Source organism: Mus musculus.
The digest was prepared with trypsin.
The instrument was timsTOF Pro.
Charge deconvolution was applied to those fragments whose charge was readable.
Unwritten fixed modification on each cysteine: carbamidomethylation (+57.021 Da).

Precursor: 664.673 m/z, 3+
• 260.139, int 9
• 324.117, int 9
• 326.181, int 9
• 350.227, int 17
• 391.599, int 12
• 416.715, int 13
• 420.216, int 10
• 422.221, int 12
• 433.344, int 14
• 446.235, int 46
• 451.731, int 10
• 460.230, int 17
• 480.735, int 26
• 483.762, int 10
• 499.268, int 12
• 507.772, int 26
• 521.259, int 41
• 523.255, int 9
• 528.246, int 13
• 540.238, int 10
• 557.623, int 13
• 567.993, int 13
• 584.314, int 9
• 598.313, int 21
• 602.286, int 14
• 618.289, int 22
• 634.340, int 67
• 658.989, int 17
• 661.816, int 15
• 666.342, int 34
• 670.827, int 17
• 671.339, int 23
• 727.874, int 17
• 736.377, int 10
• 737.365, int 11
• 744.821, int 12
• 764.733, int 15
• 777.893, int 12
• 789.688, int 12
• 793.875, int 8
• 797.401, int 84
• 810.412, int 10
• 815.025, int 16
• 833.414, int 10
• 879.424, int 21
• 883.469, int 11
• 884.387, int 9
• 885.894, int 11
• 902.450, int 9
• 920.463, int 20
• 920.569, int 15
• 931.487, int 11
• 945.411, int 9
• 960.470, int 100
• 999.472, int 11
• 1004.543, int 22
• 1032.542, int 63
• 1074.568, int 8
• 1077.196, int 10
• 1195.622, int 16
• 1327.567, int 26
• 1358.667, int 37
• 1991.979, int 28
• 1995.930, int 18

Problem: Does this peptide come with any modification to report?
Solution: Yes. Present: hydroxyisobutyrylation on K6.

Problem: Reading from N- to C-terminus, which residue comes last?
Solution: Lysine, written K.

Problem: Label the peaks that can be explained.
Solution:
| m/z | ion |
|---|---|
| 420.216 | y_4 |
| 521.259 | y_5 +T |
| 634.340 | y_6 +I |
| 797.401 | y_7 +Y |
| 960.470 | y_8 +Y |
| 480.735 | y_8^2 |
| 260.139 | b_2 +MK |
| 618.289 | b_5 +ETQ |
| 416.715 | b_6^2 +K[hydroxyisobutyryl] |
| 460.230 | b_7^2 +S |
| 1032.542 | b_8 +I |
| 1195.622 | b_9 +Y |
| 598.313 | b_9^2 |
| 1358.667 | b_10 +Y |
| 736.377 | b_11^2 +I |
| 507.772 | b_8-18^2 |
| 670.827 | b_10-18^2 |
| 727.874 | b_11-17^2 |
| 777.893 | b_12-18^2 |
| 1004.543 | a_8 |
| 658.989 | precursor-17^3 |

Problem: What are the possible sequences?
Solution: MKETQK[hydroxyisobutyryl]SIYYITGESK
Probability correct: 85%

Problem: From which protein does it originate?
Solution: Heat shock protein HSP 90-beta (Hsp90ab1, P11499), residues 476 to 491.

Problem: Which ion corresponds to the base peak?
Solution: m/z 960.470 is due to y_8, that is, the last 8 residues (YYITGESK), charge 1+.

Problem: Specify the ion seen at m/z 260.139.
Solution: At m/z 260.139 the ion is b_2, which denotes the first 2 residues (MK), charge 1+.